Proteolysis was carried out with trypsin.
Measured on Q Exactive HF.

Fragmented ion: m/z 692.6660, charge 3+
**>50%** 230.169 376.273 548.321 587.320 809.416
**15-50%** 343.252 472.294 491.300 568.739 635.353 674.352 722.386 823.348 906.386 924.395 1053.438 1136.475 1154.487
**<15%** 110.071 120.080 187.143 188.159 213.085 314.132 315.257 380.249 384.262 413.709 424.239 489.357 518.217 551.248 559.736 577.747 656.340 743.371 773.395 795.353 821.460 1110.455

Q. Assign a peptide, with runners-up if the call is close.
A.
1. (tmt)-LEDSC(mmts)TETISSSGDK(tmt) (99%)

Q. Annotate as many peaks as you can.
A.
- y1, 376.273
- y2, 491.300
- y3, 548.321
- y4, 635.353
- y5, 722.386
- y6, 809.416
- b1, 343.252
- b2, 472.294
- b3, 587.320
- b4, 674.352
- b5, 823.348
- b6, 924.395
- b7, 1053.438
- b8, 1154.487
- b4-H2O, 656.340
- b6-H2O, 906.386
- b8-H2O, 1136.475
- a1, 315.257
- a5, 795.353
- tag ion, 230.169

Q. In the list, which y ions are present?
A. y1, y2, y3, y4, y5 and y6.

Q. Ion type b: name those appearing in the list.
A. b1, b2, b3, b4, b5, b6, b7 and b8.

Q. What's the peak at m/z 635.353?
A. m/z 635.353 is due to y4, that is, the last 4 residues (SGDK), charge 1+.

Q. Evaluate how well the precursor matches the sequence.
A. We calculate m/z 692.6674, so the error is -2.1 ppm.